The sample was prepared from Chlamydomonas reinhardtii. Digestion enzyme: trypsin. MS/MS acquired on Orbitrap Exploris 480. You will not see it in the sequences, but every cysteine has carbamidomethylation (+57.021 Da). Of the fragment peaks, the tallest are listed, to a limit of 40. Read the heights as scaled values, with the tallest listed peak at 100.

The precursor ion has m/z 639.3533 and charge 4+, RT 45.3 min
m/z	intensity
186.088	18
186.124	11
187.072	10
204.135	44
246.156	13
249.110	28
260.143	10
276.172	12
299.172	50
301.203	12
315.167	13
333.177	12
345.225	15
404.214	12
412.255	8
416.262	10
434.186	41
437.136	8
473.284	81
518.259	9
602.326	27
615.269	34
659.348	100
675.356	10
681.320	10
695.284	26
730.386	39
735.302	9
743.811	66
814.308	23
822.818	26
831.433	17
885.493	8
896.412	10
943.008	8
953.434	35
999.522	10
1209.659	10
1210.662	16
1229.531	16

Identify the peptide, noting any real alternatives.
* IGQIMKPNTPHKPLPATAGEGAVAR (99%)

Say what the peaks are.
  659.348 y7
  473.284 y5
  299.172 b3
  730.386 y8
  602.326 y6
  186.088 int GQ
  831.433 y9
  345.225 y3
  246.156 y2
  416.262 y4
  1209.659 y13
  999.522 y11
  675.356 int PNTPHK
  260.143 int MK
  187.072 int GE
  412.255 b4

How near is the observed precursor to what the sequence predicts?
That is an error of -0.3 ppm, since the calculated m/z is 639.3535.